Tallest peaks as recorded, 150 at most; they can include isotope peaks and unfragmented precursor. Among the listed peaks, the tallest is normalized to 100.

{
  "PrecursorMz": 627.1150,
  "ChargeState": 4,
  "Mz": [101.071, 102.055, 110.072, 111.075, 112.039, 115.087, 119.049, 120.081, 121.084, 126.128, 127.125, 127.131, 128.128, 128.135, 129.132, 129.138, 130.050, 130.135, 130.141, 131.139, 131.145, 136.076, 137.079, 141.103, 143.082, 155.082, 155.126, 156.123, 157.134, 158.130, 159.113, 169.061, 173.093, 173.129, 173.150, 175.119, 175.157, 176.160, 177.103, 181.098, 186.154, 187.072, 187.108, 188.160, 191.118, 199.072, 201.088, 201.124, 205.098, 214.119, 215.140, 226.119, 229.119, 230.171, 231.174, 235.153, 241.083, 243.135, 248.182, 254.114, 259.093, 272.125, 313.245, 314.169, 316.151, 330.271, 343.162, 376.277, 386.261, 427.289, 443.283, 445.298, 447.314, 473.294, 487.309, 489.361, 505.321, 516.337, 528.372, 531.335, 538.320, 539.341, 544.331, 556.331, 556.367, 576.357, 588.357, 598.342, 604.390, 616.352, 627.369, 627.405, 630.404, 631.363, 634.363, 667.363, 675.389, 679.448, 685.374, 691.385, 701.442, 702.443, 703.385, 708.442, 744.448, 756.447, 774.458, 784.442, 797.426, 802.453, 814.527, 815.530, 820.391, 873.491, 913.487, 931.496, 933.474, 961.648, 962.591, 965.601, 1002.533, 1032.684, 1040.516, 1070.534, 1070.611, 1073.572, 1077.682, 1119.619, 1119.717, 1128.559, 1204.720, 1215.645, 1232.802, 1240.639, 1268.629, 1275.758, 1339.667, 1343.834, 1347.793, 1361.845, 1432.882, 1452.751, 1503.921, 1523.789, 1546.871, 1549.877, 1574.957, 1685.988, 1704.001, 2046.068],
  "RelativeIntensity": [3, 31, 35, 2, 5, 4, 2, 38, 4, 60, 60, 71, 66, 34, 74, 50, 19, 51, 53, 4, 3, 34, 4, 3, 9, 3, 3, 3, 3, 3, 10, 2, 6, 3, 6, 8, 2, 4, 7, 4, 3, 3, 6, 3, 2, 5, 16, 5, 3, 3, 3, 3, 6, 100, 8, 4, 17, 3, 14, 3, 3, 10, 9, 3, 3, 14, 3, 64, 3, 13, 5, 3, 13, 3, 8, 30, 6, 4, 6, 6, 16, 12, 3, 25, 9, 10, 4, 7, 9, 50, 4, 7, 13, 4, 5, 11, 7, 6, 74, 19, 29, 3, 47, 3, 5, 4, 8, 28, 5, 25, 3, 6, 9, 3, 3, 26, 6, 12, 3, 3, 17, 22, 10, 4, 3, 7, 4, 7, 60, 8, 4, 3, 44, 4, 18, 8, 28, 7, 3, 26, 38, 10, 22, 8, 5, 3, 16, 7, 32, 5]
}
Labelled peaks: 376.277: y1 +K[+229.1629], 489.361: y2 +L, 604.390: y3 +D, 961.648: y4 +K[+229.1629], 1032.684: y5 +A, 1119.717: y6 +S, 1232.802: y7 +L, 1361.845: y8 +E, 1432.882: y9 +A, 1503.921: y10 +A, 1574.957: y11 +A, 1704.001: y12 +E, 259.093: b2 +[+42.0106]-SE, 616.352: b3 +K[+229.1629], 703.385: b4 +S, 802.453: b5 +V, 931.496: b6 +E, 1002.533: b7 +A, 1073.572: b8 +A, 1343.834: y8-H2O, 1685.988: y12-H2O, 241.083: b2-H2O, 598.342: b3-H2O, 685.374: b4-H2O, 784.442: b5-H2O, 913.487: b6-H2O, 102.055: a1, 588.357: a3, 675.389: a4, 774.458: a5, 115.087: internal AA-CO, 143.082: internal AA, 159.113: internal SV-CO, 173.093: internal EA-CO, 173.129: internal LS-CO, 187.108: internal SV, 201.088: internal EA, 201.124: internal LS, 214.119: internal AAA, 215.140: internal EL-CO, 229.119: internal VE, 243.135: internal EL, 254.114: internal EAA-H2O, 272.125: internal EAA, 316.151: internal SVE, 343.162: internal EAAA, 427.289: internal K[+229.1629]S-H2O, 445.298: internal K[+229.1629]S, 473.294: internal K[+229.1629]D, 487.309: internal EK[+229.1629], 516.337: internal SAK[+229.1629], 544.331: internal AK[+229.1629]D, 631.363: internal SAK[+229.1629]D, 230.171: tag ion, 126.128: reporter, 127.125: reporter, 127.131: reporter, 128.128: reporter, 128.135: reporter, 129.132: reporter, 129.138: reporter, 130.135: reporter, 130.141: reporter, 131.139: reporter, 131.145: reporter, 231.174: tag ion+i
First choice: [+42.0106]-SEK[+229.1629]SVEAAAELSAK[+229.1629]DLK[+229.1629]
How sure: 99%
Share of listed intensity explained: 70% | Bond coverage: 15 of 16 | Source protein: Parathymosin (PTMS, P20962) | Protein positions: 2-18 | Species: Homo sapiens | Precursor neutral mass: 2504.431 Da

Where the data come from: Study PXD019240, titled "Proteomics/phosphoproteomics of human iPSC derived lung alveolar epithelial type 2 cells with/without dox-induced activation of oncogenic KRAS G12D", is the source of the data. Organism of origin: Homo sapiens. Experimental condition: strain: iPSC line with NKX2-1 GFP and SFTPC tdTomato reporters; material: iPSC-derived alveolar epithelial type 2 cells; genotype: doxycycline-inducible KRAS G12D in AAVS1; extract: whole proteome; tmt mix: doxycycline vs vehicle. The sample was digested using trypsin. Which instrument? Q Exactive HF-X. Where isotope peaks gave a fragment's charge, it was converted to its singly charged m/z.